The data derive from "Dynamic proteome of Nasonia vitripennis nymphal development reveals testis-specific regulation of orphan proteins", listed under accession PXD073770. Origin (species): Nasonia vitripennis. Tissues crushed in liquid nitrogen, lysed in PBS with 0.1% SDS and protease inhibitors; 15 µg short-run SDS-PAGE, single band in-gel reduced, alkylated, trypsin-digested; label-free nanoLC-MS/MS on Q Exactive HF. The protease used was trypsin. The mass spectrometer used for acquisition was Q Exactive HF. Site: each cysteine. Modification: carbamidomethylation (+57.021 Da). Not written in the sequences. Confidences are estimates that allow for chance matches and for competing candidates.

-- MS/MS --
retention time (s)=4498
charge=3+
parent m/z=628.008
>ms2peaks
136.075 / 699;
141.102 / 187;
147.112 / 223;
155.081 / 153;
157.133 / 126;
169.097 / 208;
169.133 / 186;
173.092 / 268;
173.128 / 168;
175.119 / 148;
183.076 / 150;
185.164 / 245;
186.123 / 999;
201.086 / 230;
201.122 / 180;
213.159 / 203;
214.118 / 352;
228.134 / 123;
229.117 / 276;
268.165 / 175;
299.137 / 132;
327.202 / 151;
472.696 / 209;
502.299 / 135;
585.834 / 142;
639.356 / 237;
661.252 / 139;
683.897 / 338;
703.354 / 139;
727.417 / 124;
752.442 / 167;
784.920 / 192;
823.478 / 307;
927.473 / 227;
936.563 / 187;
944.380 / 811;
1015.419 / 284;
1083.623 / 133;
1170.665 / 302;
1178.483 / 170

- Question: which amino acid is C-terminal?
  K = lysine.

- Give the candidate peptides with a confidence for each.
  EAIDSPVSFLALHNQIK
Conf.: 0.99

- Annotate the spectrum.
  147.112 = y1 | 502.299 = y4 | 639.356 = y5 | 752.442 = y6 | 823.478 = y7 | 936.563 = y8 | 1083.623 = y9 | 1170.665 = y10 | 585.834 = y10 2+ | 683.897 = y12 2+ | 727.417 = y13 2+ | 784.920 = y14 2+ | 201.086 = b2 | 183.076 = b2-H2O | 173.092 = a2
Likely co-fragmented peptide: NVLVEFYAPWCGHCK [z=3] - 214.118 = b2 | 327.202 = b3 | 661.252 = y5 | 944.380 = y7 | 1015.419 = y8 | 1178.483 = y9